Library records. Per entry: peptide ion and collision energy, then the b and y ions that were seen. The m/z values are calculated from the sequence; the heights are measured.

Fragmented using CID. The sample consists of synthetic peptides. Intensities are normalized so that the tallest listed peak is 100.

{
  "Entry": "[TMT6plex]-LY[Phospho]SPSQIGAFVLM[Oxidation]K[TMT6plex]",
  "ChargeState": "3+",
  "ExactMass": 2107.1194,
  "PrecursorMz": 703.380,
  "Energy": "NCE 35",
  "mz_array": [318.701, 343.254, 368.235, 376.276, 441.770, 477.288, 505.799, 523.311, 562.341, 586.284, 626.370, 636.395, 669.886, 673.316, 718.413, 735.464, 761.929, 770.369, 857.401, 882.532, 883.443, 953.569, 985.459, 1010.591, 1098.543, 1123.675, 1155.565, 1226.602, 1373.670],
  "intensity_array": [2, 2, 2, 55, 4, 4, 15, 85, 19, 4, 2, 100, 5, 56, 2, 42, 1, 4, 2, 31, 12, 11, 5, 58, 6, 1, 1, 3, 1],
  "ann": ["y3(2+)", "b1", "y4(2+)", "y1", "y5(2+)", "y6(2+)", "y7(2+)", "y2", "y8(2+)", "b2", "y9(2+)", "y3", "y10(2+)", "b3", "y11(2+)", "y4", "y12(2+)", "b4", "b5", "y5", "y13(2+)", "y6", "b6", "y7", "b7", "y8", "b8", "b9", "b10"]
}

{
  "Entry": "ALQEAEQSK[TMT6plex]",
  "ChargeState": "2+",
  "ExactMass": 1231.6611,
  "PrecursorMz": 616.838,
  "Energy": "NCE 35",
  "mz_array": [185.128, 313.187, 376.276, 396.227, 442.230, 460.748, 463.308, 513.267, 524.777, 581.319, 591.366, 642.309, 720.409, 770.368, 791.446, 857.400, 920.489, 1048.547],
  "intensity_array": [2, 10, 94, 2, 18, 4, 100, 41, 66, 22, 71, 37, 57, 47, 32, 47, 29, 1],
  "ann": ["b2", "b3", "y1", "y5(2+)", "b4", "y6(2+)", "y2", "b5", "y7(2+)", "y8(2+)", "y3", "b6", "y4", "b7", "y5", "b8", "y6", "y7"]
}

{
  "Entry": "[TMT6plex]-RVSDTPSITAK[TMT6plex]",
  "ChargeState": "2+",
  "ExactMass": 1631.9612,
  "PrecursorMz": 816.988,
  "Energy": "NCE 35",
  "mz_array": [376.276, 386.271, 447.313, 485.340, 486.769, 531.306, 543.311, 548.361, 572.372, 574.822, 629.354, 661.445, 687.399, 748.477, 788.446, 845.529, 946.577, 972.531, 1061.604, 1085.615, 1148.636, 1186.663, 1247.704, 1257.700],
  "intensity_array": [15, 5, 6, 2, 1, 1, 1, 10, 3, 2, 1, 3, 100, 4, 5, 13, 84, 1, 3, 4, 3, 3, 5, 7],
  "ann": ["y1", "b1", "y2", "b2", "b7(2+)", "y8(2+)", "b8(2+)", "y3", "b3", "y9(2+)", "b10(2+)", "y4", "b4", "y5", "b5", "y6", "y7", "b7", "y8", "b8", "y9", "b9", "y10", "b10"]
}

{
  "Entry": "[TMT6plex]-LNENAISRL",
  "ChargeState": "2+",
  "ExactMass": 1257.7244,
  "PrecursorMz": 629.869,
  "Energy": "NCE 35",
  "mz_array": [288.203, 343.254, 375.235, 401.725, 457.297, 458.746, 488.319, 559.356, 564.322, 586.340, 673.399, 700.383, 771.420, 802.442, 884.504, 916.485, 971.536],
  "intensity_array": [3, 21, 6, 2, 15, 7, 14, 13, 100, 47, 40, 23, 67, 11, 53, 46, 20],
  "ann": ["y2", "b1", "y3", "y7(2+)", "b2", "y8(2+)", "y4", "y5", "b8(2+)", "b3", "y6", "b4", "b5", "y7", "b6", "y8", "b7"]
}

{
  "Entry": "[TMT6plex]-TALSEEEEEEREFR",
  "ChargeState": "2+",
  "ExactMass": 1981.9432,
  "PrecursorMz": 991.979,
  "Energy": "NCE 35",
  "mz_array": [322.187, 331.218, 402.255, 451.230, 515.339, 602.371, 607.331, 626.776, 731.414, 734.813, 736.374, 766.867, 826.874, 831.389, 860.456, 865.416, 904.923, 1118.542, 1123.501, 1247.584, 1252.544, 1376.627, 1381.587, 1468.619, 1532.728, 1581.703, 1652.740, 1661.770, 1808.839],
  "intensity_array": [44, 6, 19, 19, 50, 19, 56, 6, 69, 6, 56, 12, 19, 12, 100, 50, 75, 69, 25, 81, 50, 75, 6, 6, 19, 6, 6, 100, 25],
  "ann": ["y2", "b1", "b2", "y3", "b3", "b4", "y4", "y9(2+)", "b5", "y11(2+)", "y5", "b11(2+)", "y13(2+)", "b12(2+)", "b6", "y6", "b13(2+)", "b8", "y8", "b9", "y9", "b10", "y10", "y11", "b11", "y12", "y13", "b12", "b13"]
}

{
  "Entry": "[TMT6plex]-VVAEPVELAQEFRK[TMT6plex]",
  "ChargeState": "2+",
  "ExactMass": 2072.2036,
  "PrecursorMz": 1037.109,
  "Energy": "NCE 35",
  "mz_array": [329.239, 376.276, 428.307, 499.344, 532.377, 560.837, 625.359, 628.387, 679.445, 723.419, 725.440, 787.941, 808.488, 823.459, 824.508, 849.475, 872.993, 936.546, 953.551, 1007.584, 1066.635, 1120.668, 1137.672, 1249.710, 1265.730, 1348.779, 1394.773, 1445.831, 1541.841, 1574.874, 1645.911, 1697.942, 1744.979],
  "intensity_array": [19, 11, 27, 27, 2, 2, 2, 65, 24, 29, 6, 3, 5, 6, 8, 12, 15, 6, 21, 19, 8, 27, 7, 10, 6, 5, 11, 100, 2, 18, 25, 6, 24],
  "ann": ["b1", "y1", "b2", "b3", "y2", "y7(2+)", "y8(2+)", "b4", "y3", "y10(2+)", "b5", "y11(2+)", "y4", "y12(2+)", "b6", "b13(2+)", "y13(2+)", "y5", "b7", "y6", "b8", "y7", "b9", "y8", "b10", "y9", "b11", "y10", "b12", "y11", "y12", "b13", "y13"]
}

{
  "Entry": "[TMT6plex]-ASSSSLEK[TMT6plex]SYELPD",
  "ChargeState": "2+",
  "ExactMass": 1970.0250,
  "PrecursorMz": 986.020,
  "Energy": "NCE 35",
  "mz_array": [624.864, 649.335, 668.380, 749.911, 762.419, 814.433, 870.975, 891.462, 919.501, 1080.578, 1209.620, 1248.720, 1583.800, 1627.858, 1740.942],
  "intensity_array": [4, 1, 5, 10, 2, 95, 100, 5, 4, 3, 1, 1, 1, 1, 1],
  "ann": ["b8(2+)", "b5", "b9(2+)", "b10(2+)", "b6", "b11(2+)", "b12(2+)", "b7", "b13(2+)", "y7", "y8", "b8", "y12", "b11", "b12"]
}

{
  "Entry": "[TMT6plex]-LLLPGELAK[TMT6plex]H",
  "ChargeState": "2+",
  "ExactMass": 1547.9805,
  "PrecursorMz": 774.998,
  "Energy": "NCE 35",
  "mz_array": [343.254, 442.264, 456.338, 490.790, 513.335, 547.332, 569.422, 584.372, 603.874, 666.475, 697.456, 723.497, 826.498, 852.539, 883.520, 965.623, 980.573, 1036.660, 1093.657, 1206.741, 1393.918],
  "intensity_array": [17, 1, 48, 4, 6, 1, 69, 6, 2, 1, 67, 3, 4, 7, 5, 3, 100, 5, 16, 12, 8],
  "ann": ["b1", "y6(2+)", "b2", "y7(2+)", "y2", "y8(2+)", "b3", "y3", "y9(2+)", "b4", "y4", "b5", "y5", "b6", "y6", "b7", "y7", "b8", "y8", "y9", "b9"]
}

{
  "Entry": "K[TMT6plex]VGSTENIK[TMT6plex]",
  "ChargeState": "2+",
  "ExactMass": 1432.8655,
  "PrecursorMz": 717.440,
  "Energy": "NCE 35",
  "mz_array": [301.197, 351.721, 376.276, 457.334, 460.766, 473.264, 489.360, 514.355, 529.806, 601.387, 603.403, 702.435, 732.445, 831.477, 833.493, 920.525, 945.520, 977.547, 1058.604, 1076.615],
  "intensity_array": [8, 4, 88, 29, 4, 27, 33, 31, 6, 48, 88, 88, 13, 29, 13, 13, 56, 100, 52, 12],
  "ann": ["b4(2+)", "b5(2+)", "y1", "b2", "y6(2+)", "b7(2+)", "y2", "b3", "b8(2+)", "b4", "y3", "b5", "y4", "b6", "y5", "y6", "b7", "y7", "b8", "y8"]
}